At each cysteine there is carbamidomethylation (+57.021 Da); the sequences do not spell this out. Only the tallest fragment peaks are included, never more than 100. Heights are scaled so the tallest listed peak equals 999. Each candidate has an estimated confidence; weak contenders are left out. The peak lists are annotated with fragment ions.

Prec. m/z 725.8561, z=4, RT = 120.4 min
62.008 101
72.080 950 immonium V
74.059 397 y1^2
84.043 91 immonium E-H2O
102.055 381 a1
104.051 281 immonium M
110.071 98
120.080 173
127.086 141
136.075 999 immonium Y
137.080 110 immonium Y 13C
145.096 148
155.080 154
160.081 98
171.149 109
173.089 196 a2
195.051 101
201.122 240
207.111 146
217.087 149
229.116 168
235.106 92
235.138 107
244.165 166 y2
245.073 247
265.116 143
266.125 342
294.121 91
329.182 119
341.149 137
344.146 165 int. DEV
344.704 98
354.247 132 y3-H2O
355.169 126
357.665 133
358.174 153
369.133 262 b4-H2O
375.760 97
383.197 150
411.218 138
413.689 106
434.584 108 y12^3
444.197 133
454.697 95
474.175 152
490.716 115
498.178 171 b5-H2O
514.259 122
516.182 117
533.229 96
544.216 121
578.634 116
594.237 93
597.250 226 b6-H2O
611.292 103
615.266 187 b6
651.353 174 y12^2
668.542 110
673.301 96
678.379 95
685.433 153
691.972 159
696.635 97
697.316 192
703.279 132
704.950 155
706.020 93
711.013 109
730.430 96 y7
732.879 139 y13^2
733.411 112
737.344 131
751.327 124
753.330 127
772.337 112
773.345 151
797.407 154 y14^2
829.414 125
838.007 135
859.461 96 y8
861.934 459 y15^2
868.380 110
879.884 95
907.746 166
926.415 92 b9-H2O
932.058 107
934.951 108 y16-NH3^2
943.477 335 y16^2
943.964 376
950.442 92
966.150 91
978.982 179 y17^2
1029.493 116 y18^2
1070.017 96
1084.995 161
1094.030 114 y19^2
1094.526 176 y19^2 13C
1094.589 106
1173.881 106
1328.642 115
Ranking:
#1 EAADEVVETAYEEYVETLEGMGIKPK (confidence 0.99)
Modified residues: none
Molecular formula: C127H198N28O47S
Bond coverage: 13 of 25
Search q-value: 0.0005
From protein: Transcription antitermination protein (HFX_0025, I3R0K9)
Protein's organism: Haloferax mediterranei
Order not fixed by the main ion series: E1-V6, V15-L18, G20-K24

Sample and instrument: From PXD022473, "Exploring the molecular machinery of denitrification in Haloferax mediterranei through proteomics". The sample is from Haloferax mediterranei ATCC 33500. Sample details: strain: R-4 (ATCC 33500); material: membrane fraction (detergent micelles); genotype: wild type; treatment: anaerobic with 50 mM nitrate (denitrifying); time: 6 days anaerobic incubation; medium: 20% salt water with 0.5% yeast extract; extract: Triton X-100 solubilised membrane proteins; method: reversed-phase peptide LC, positive ESI QTOF, Auto MS/MS. Digestion was done with trypsin. Precursor fragmentation: CID.